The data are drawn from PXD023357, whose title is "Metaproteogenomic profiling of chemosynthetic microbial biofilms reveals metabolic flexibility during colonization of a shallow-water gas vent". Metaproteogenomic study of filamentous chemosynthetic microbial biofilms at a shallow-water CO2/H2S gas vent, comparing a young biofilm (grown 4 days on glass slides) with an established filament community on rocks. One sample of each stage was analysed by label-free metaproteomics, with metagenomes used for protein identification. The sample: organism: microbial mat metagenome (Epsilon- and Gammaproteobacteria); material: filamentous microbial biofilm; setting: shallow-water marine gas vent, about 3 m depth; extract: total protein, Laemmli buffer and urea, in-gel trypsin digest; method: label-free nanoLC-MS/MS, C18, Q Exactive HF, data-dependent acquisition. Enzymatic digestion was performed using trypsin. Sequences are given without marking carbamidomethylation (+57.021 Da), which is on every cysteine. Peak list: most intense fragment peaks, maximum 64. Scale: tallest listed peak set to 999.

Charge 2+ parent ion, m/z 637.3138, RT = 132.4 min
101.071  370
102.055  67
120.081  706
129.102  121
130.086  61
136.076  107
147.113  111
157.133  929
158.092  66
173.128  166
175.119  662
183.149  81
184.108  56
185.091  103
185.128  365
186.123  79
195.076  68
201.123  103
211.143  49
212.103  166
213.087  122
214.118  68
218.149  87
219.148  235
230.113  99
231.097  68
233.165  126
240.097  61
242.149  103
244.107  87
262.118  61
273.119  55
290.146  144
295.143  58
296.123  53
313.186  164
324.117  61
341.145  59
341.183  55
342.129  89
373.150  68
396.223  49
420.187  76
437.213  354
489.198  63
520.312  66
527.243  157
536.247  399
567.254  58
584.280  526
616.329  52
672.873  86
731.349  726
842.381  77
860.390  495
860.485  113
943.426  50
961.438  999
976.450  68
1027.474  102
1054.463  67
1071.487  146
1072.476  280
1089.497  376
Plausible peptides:
  ALQTQ(+0.98)FFFDR, 99%
PTMs: deamidation on Q5
Calculated mass: 1272.6139 Da
Precursor error: -0.7 ppm
Matched intensity: 74%
Bond coverage: 8 of 9
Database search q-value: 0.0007
Order not fixed by the main ion series: A1-L2
Peak annotations: y(7)+ (961.438), a(2)+ (157.133), y(5)+ (731.349), imm(F) (120.081), y(1)+ (175.119), y(4)+ (584.280), y(6)+ (860.390), y(8)-H2O++ (536.247), y(8)+ (1089.497), imm(Q) (101.071), b(2)+ (185.128), y(3)+ (437.213), y(8)-NH3+ (1072.476), internal-QT-H2O (212.103), b(3)+ (313.186), y(8)-H2O+ (1071.487), y(2)+ (290.146), internal-TQ(+0.98)-H2O (213.087), internal-LQ (242.149), internal-QT (230.113), y(6)-H2O+ (842.381), y(3)-NH3+ (420.187), internal-TQ(+0.98) (231.097), y(1)-NH3+ (158.092), internal-FF (295.143), y(4)-NH3+ (567.254), y(2)-NH3+ (273.119), y(7)-H2O+ (943.426), b(4)-H2O+ (396.223)